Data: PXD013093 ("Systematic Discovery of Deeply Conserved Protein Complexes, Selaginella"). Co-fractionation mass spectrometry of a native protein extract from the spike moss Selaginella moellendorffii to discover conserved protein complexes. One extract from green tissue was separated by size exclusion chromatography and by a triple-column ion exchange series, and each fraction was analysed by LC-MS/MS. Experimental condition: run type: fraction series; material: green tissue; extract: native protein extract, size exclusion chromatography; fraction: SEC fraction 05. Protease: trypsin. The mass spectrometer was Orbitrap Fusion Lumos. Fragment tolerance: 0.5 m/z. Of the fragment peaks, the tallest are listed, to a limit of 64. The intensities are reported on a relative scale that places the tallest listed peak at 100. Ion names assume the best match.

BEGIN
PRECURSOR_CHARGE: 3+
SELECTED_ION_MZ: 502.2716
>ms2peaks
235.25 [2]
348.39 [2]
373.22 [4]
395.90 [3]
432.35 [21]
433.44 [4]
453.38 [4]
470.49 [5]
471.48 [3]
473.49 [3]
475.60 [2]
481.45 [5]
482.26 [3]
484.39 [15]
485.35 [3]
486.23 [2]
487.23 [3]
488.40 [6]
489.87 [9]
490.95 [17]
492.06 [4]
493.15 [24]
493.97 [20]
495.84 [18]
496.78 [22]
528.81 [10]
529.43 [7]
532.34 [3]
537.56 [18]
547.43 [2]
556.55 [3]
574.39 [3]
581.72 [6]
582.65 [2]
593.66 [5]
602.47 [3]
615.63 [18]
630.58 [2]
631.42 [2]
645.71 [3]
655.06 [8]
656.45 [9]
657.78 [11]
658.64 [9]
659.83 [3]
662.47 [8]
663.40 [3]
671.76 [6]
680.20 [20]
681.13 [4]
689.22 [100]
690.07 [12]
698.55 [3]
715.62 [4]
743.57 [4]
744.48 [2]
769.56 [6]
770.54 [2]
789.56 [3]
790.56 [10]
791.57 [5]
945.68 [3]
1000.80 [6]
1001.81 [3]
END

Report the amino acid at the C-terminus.
K, lysine.

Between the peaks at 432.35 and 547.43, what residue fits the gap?
The separation is 115.08, consistent with aspartate (D) at residue mass 115.03.

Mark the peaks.
432.35 y4, 547.43 y5 +D, 662.47 y6 +D, 790.56 y7 +K, 395.90 y7(2+), 1000.80 y9 +PI, 615.63 y11(2+) +TQ, 689.22 y12(2+) +F, 602.47 b5, 715.62 b6 +I, 537.56 b9(2+) +KDD, 488.40 b4-17, 680.20 b12(2+) or y12-18(2+), 433.44 y4 isotope, 663.40 y6 isotope, 791.57 y7 isotope, 1001.81 y9 isotope

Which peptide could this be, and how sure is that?
KFTQPIKDDIGDK
Confidence: 0.99

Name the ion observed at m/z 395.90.
Peak m/z 395.90 -> y7(2+): the last 7 residues (KDDIGDK), charge 2+.

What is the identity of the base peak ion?
The identity of the m/z 689.22 peak is y12(2+): the last 12 residues (FTQPIKDDIGDK), charge 2+.

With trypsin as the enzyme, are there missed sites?
2, after K1 and K7.

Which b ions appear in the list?
b5, b6 and b9.